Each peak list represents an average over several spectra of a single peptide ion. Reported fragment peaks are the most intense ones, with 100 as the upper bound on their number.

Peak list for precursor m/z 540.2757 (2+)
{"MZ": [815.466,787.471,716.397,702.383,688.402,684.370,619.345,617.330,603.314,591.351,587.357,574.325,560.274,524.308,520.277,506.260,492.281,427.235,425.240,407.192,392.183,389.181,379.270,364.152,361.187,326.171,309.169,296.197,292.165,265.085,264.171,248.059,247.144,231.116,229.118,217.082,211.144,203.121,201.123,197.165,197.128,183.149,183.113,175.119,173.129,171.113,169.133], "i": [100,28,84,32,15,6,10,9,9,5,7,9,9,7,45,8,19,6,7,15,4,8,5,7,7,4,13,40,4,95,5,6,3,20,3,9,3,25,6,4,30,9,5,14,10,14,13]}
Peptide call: KYDIPVVMD - 99%
Mods: none | Formula: C49H78N10O15S | Theoretical neutral mass: 1078.5369 Da | Bonds covered: 6 of 8 | Organism: Escherichia coli | Order not shown by the fragments: K1-Y2, M8-D9
Fragment assignments: 169.133 = int PV-CO, 183.149 = int IP-CO, 197.128 = int PV, 201.123 = int DI-CO, 203.121 = int VM-CO, 211.144 = int IP, 229.118 = int DI, 231.116 = int VM, 264.171 = a2, 265.085 = y2, 292.165 = b2, 296.197 = int PVV, 309.169 = b5^2+, 326.171 = int DIP, 364.152 = y3, 389.181 = b3-H2O, 392.183 = int YDI, 407.192 = b3, 425.240 = int DIPV, 427.235 = int PVVM, 492.281 = a4, 520.277 = b4, 560.274 = y5, 617.330 = b5, 688.402 = a6, 716.397 = b6, 787.471 = a7, 815.466 = b7

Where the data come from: The sample was prepared from Escherichia coli. Frag. method: HCD.